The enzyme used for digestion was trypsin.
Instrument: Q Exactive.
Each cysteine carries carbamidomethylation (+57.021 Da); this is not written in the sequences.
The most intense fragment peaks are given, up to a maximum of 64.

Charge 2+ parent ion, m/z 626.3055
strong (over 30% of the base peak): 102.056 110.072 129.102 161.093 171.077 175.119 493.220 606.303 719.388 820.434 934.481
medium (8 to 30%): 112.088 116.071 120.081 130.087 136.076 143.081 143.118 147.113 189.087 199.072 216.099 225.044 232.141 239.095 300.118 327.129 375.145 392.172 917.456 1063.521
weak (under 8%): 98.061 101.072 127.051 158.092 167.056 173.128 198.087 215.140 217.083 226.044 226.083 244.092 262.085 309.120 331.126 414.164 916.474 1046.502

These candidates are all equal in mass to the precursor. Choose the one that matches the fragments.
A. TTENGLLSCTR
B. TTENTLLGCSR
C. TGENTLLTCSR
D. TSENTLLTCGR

(D)
Count of matched b and y ions: 1 for A, 1 for B, 1 for C and 10 for D.

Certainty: confident
Marked peaks: 102.06: imm(E); 112.09: imm(R-NH3); 158.09: y1-NH3; 161.09: a2; 171.08: b2-H2O; 175.12: y1; 189.09: b2; 198.09: internal NT-H2O; 199.07: internal SE-H2O; 215.14: internal TL; 216.10: internal NT; 217.08: internal SE; 226.08: internal EN-H2O; 232.14: y2; 244.09: internal EN; 262.09: internal TC; 300.12: b3-H2O; 331.13: internal SEN; 375.15: y3-NH3; 392.17: y3; 414.16: b4-H2O; 493.22: y4; 606.30: y5; 719.39: y6; 820.43: y7; 916.47: y8-H2O; 917.46: y8-NH3; 934.48: y8; 1046.50: y9-NH3; 1063.52: y9